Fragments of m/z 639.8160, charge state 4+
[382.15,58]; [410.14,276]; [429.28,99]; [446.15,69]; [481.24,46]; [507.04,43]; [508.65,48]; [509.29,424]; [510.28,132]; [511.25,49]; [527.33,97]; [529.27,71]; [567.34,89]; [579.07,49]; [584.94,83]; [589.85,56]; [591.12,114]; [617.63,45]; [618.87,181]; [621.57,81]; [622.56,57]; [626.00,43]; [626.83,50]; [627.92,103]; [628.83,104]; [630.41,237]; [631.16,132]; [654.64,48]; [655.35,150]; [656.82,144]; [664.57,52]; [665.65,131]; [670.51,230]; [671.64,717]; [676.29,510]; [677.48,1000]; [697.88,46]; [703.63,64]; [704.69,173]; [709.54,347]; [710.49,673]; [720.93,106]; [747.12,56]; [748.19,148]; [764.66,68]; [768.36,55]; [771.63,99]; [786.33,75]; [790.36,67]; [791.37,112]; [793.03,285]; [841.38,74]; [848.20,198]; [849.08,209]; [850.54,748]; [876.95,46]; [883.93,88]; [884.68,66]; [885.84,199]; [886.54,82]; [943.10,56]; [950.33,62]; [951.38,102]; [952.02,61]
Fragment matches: 410.14 (b4-H2O) | 509.29 (b5-H2O) | 510.28 (b5-H2O iso1) | 527.33 (b5) | 591.12 (y17+++) | 621.57 (y11++) | 655.35 (b6) | 656.82 (y12++) | 677.48 (y19+++) | 710.49 (y20+++) | 720.93 (y13++) | 748.19 (y21+++) | 764.66 (y14++) | 768.36 (b7-H2O) | 786.33 (b7) | 793.03 (y15++) | 850.54 (y16++) | 885.84 (y17++) | 951.38 (y18++)
Shortlist:
#1 ENALVQMADGSQAQLAMSHLNGHK(+6.02) (very high, 99%)
Mods: a heavy SILAC label on K24; Molecular formula: C99[13C]6H172N34O36S2; Calculated mass: 2555.2316 Da; Mass error: +1.3 ppm; Cleavages seen: 11 of 23; Source protein: Polypyrimidine tract-binding protein 1 (Ptbp1, P17225); Position in protein: 399-422

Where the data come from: Biological source: Mus musculus. Recorded for this sample: strain: TtT/GF; material: cultured cells; silac mix: vehicle (light) and TGFβ (heavy); fraction: fraction 13. Proteolytic enzyme: trypsin. Note that the instrument was LTQ Orbitrap. Fragment masses are of low resolution, good to about 0.5 m/z.